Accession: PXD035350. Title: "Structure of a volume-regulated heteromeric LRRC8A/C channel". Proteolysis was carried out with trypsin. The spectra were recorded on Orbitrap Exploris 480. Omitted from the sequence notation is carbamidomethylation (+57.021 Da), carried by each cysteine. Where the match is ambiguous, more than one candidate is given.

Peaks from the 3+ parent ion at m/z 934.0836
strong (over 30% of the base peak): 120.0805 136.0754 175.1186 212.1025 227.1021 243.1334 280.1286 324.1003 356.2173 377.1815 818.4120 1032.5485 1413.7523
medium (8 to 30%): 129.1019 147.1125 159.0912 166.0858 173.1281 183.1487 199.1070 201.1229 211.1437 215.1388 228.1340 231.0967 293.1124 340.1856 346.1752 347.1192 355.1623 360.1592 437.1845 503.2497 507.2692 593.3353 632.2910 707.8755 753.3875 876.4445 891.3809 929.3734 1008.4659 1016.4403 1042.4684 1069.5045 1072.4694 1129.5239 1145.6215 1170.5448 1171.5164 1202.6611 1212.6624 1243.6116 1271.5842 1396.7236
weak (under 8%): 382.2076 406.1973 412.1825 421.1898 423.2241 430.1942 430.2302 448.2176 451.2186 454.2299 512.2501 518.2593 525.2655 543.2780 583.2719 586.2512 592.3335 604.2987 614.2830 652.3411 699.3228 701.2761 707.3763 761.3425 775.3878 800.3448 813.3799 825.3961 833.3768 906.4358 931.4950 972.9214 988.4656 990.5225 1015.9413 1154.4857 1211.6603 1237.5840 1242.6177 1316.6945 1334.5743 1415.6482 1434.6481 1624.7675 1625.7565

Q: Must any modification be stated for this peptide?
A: No, there is none to report.

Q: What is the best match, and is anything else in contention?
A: GSDSPAADVEIEYVTEEPEIYEPNF
Confidence in the match: firm
Competing matches: nothing close

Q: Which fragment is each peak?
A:
- imm F, 120.0805
- imm Y, 136.0754
- y1, 166.0858
- y2, 280.1286
- internal PEI, 340.1856
- b4, 347.1192
- internal PAAD, 355.1623
- y3-NH3, 360.1592
- y3, 377.1815
- internal IEY, 406.1973
- internal PAADV, 454.2299
- internal PEIY, 503.2497
- internal PAADVE, 583.2719
- b7, 586.2512
- internal PEIYE, 632.2910
- b8, 701.2761
- b9, 800.3448
- y8, 1008.4659
- b11, 1042.4684
- b12, 1171.5164
- b13, 1334.5743